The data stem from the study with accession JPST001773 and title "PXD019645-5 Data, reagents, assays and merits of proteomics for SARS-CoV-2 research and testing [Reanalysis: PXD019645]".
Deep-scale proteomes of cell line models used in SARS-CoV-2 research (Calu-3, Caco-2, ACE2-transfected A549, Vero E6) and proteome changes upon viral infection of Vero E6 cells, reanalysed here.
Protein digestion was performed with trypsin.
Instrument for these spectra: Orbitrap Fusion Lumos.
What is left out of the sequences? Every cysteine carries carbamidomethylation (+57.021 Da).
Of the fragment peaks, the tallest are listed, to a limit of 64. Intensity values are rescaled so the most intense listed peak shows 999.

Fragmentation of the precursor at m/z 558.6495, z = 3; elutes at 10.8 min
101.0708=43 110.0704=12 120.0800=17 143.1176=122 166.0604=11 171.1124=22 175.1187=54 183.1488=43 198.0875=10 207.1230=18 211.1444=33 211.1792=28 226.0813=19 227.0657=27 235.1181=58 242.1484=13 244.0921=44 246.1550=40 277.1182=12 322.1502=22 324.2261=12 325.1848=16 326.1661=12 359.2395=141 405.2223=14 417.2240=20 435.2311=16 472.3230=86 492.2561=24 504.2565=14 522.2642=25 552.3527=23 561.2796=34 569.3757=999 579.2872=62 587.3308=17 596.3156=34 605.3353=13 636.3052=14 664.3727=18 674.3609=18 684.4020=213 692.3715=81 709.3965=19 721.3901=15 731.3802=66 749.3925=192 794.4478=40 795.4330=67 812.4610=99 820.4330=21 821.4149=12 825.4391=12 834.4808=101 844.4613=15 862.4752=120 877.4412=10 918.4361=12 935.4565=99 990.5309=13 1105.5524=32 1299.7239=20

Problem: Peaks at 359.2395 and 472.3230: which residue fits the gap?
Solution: Subtraction gives 113.0835, which matches the residue mass of leucine or isoleucine (L/I) (113.0841).

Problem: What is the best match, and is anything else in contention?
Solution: GIPHSLSGLQDPIIAR, probability 0.99

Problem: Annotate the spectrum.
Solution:
101.07,imm Q
110.07,imm H
143.12,a2
171.11,b2
175.12,y1
183.15,internal IP-CO
207.12,internal PH-CO
211.14,internal IP
235.12,internal PH
242.15,internal LQ
244.09,internal QD
246.16,y2
322.15,internal PHS
324.23,internal PII
359.24,y3
405.22,b4
435.23,internal IPHS
472.32,y4
492.26,b5
522.26,internal PHSLS
552.35,y5-NH3
569.38,y5
579.29,internal PHSLSG
587.33,b6-H2O
605.34,b6
664.37,a7
674.36,b7-H2O
684.40,y6
692.37,b7
731.38,b8-H2O
749.39,b8
794.45,y7-H2O
795.43,y7-NH3
812.46,y7
834.48,a9
844.46,b9-H2O
862.48,b9
990.53,b10
1105.55,b11

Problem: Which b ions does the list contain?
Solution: b2, b4, b5, b6, b7, b8, b9, b10 and b11.

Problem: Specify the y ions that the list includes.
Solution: y1, y2, y3, y4, y5, y6 and y7.

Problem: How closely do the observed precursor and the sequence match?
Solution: The theoretical m/z is 558.6493, which gives an error of +0.4 ppm.

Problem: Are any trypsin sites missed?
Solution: No.